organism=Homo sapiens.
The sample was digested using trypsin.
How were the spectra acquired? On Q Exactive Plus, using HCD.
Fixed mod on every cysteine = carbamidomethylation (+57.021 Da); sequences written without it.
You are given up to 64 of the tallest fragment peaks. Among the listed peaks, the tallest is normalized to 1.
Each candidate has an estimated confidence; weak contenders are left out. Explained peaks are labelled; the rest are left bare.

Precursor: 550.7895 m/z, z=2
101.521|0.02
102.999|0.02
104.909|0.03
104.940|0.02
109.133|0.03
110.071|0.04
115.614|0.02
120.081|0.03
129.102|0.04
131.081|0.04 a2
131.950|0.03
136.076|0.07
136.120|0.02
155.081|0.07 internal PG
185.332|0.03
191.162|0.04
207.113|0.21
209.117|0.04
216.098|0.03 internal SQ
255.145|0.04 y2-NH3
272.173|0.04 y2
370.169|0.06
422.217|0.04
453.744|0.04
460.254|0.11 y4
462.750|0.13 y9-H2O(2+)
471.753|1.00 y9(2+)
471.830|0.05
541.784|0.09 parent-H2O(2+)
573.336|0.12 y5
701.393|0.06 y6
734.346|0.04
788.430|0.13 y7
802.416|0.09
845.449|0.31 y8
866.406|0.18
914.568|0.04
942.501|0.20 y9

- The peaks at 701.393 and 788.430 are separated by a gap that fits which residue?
  Gap: 87.037 | Match: serine (S) | Residue mass: 87.032

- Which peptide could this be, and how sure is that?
  GTPGSQLSTPR
Match confidence: high

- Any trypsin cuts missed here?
  No missed sites.

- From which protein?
  Serine/threonine-protein kinase DCLK1 (DCLK1, O15075), residues 316 to 326.